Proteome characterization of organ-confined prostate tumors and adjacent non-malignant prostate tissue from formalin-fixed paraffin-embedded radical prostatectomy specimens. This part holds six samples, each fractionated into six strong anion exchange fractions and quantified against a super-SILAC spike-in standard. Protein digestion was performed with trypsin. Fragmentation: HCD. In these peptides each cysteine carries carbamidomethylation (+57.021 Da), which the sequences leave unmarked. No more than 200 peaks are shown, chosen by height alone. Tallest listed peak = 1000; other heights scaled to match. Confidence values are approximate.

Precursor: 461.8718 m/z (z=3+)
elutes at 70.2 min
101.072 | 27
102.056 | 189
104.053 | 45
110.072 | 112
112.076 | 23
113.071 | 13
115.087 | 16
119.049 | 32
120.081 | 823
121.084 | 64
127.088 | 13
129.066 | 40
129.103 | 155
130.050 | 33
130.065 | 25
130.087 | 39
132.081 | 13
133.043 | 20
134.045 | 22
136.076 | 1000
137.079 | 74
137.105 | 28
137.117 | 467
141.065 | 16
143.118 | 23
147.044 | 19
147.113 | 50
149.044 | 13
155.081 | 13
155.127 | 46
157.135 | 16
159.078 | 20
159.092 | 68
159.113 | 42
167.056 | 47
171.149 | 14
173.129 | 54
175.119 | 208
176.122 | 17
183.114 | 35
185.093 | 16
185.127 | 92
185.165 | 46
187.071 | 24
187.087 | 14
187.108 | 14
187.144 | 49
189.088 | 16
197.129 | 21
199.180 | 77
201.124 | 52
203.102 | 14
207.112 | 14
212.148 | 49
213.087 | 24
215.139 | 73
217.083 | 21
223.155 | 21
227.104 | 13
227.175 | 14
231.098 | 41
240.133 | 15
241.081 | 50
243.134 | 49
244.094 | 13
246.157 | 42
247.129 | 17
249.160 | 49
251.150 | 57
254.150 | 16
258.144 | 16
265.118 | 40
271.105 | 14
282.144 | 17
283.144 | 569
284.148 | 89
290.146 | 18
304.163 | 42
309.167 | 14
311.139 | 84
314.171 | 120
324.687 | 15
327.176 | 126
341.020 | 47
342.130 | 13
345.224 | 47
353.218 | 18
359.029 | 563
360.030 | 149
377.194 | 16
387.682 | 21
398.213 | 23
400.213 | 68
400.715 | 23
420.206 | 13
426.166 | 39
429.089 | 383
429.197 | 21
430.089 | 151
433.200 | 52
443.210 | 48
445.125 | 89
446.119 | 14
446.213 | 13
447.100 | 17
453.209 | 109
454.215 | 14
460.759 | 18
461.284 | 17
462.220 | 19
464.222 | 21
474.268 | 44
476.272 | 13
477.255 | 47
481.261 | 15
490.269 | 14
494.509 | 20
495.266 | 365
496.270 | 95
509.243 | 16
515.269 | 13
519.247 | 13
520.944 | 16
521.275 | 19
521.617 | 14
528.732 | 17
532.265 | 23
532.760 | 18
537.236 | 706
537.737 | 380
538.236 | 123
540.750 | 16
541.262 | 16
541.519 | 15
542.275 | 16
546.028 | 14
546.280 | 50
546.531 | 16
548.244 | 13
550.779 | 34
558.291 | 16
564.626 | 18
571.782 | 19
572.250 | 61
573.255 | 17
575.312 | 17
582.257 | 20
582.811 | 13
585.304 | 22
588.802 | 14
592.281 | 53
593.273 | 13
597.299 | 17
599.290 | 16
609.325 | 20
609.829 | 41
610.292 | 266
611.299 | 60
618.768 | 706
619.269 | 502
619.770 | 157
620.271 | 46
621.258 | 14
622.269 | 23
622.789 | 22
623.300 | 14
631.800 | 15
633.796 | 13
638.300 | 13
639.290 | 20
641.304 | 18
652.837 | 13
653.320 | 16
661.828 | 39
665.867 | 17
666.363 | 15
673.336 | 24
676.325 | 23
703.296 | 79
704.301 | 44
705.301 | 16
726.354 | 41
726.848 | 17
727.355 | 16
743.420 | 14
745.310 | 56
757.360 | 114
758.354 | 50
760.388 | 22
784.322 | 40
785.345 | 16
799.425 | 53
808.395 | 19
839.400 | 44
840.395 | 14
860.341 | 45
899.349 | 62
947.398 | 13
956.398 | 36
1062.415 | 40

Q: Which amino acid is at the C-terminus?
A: Arginine (R)

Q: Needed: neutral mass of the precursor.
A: Computed: 1382.594 Da. Method: (m/z − 1.00728) × 3.

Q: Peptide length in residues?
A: It contains 10 residues.

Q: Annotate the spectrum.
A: 175.119 is y1 +R, 290.146 is y2 +N[Deamidated], 453.209 is y3 +Y, 582.257 is y4 +E, 745.310 is y5 +Y, 860.341 is y6 +D, 537.236 is y8²⁺ +GR, 618.768 is y9²⁺ +Y, 311.139 is b2 +FY, 639.290 is b5 +GRD, 283.144 is a2, 377.194 is internal YGR, 102.056 is immonium E, 120.081 is immonium F, 136.076 is immonium Y, 121.084 is immonium F+i, 137.079 is immonium Y+i, 176.122 is y1+i, 284.148 is a2+i, 454.215 is y3+i, 537.737 is y8²⁺+i, 538.236 is y8²⁺+2i, 619.269 is y9²⁺+i, 619.770 is y9²⁺+2i, 620.271 is y9²⁺+3i

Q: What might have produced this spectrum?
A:
1. FYGRDYEYN[Deamidated]R - 0.99

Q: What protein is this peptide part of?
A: Heterogeneous nuclear ribonucleoprotein U-like protein 2 (HNRNPUL2, Q1KMD3), residues 701 to 710.

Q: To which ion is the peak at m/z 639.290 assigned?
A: mz=639.290; ion=b5; description=the first 5 residues (FYGRD), charge 1+